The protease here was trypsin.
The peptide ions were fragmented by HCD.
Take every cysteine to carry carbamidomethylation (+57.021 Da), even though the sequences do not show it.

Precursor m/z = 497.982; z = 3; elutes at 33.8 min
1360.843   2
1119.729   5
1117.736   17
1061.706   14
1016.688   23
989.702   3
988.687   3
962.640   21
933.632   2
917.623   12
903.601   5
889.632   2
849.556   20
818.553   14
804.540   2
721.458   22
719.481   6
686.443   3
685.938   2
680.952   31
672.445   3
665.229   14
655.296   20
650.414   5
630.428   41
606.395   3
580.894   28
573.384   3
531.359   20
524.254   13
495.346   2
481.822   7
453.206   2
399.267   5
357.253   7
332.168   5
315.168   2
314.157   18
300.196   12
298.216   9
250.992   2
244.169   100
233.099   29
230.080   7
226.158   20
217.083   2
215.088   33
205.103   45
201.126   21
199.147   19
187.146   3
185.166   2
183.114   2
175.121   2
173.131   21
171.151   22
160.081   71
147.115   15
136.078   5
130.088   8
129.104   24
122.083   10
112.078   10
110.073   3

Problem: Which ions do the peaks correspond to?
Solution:
imm. H	110.073
y1-H2O	129.104
y1-NH3	130.088
y1	147.115
int. VV-CO	171.151
int. TV-CO	173.131
int. TV-H2O	183.114
int. VV	199.147
int. TV	201.126
a2	205.103
b2-H2O	215.088
y2-H2O	226.158
b2	233.099
y2	244.169
int. VVV	298.216
int. TVV	300.196
b3-H2O	314.157
b3	332.168
y3	357.253
int. TVVV	399.267
y8^2	481.822
y9^2	531.359
y10^2	580.894
y11^2	630.428
y5	650.414
y12-NH3^2	672.445
y12^2	680.952
y6	721.458
y7	849.556
y8	962.640
y9	1061.706

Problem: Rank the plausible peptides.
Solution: MTVVVLKARHLPK
Probability correct: 0.99
Alternative assignments: -

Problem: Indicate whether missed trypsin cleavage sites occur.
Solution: Cleavage did not occur after K7 and R9; the total is 2.